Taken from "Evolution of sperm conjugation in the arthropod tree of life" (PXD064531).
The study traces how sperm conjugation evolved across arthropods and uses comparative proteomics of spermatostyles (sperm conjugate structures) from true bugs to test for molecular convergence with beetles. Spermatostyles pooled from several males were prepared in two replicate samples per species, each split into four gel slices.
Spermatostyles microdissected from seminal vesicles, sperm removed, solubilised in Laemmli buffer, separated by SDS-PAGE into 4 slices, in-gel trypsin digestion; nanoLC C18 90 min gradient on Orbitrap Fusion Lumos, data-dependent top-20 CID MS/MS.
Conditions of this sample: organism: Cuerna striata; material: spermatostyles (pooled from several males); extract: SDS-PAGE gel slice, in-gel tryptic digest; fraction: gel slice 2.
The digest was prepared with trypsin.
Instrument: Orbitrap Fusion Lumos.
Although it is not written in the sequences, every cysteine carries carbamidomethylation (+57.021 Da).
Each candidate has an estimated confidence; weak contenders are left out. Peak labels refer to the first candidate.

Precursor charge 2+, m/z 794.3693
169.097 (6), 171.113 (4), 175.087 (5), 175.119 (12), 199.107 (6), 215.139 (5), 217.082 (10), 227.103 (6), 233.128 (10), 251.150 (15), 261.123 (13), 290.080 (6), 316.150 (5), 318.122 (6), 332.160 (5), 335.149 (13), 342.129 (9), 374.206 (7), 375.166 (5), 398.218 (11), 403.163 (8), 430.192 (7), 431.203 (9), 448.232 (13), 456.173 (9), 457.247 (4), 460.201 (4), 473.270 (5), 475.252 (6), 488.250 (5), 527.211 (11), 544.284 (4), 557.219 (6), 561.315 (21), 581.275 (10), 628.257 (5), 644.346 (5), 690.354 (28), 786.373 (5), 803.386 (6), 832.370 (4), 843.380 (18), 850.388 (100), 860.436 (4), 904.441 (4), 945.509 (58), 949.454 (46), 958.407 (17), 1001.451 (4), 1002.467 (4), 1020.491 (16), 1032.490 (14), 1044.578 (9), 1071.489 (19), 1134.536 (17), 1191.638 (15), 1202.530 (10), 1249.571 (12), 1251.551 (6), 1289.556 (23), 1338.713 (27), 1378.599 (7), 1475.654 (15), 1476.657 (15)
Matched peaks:
175.119 y1 +R
335.149 y2 +C
843.380 y6
958.407 y7 +D
1071.489 y8 +L
1202.530 y9 +M
1289.556 y10 +S
171.113 b2 +AV
318.122 y2-NH3
Top candidate: AVQSMLDFDFVCR
Chance of being right: 99%
Formula: C69H106N18O21S2 | Calculated mass: 1586.7221 Da | Precursor mass error: +1.2 ppm | Intensity explained: 16% | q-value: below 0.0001 | Measured neutral mass: 1586.724 Da
Apparently also in the isolation window: TDVNPYITPEDNAVCELICR (3+, m/z 793.70): b2 217.082, b3 316.150, b4 430.192, y3 448.232, y4 561.315, y5 690.354, b7 803.386, y6 850.388, b8 904.441, y7 949.454, y8 1020.491, y9 1134.536, y10 1249.571, y11 1378.599, y12 1475.654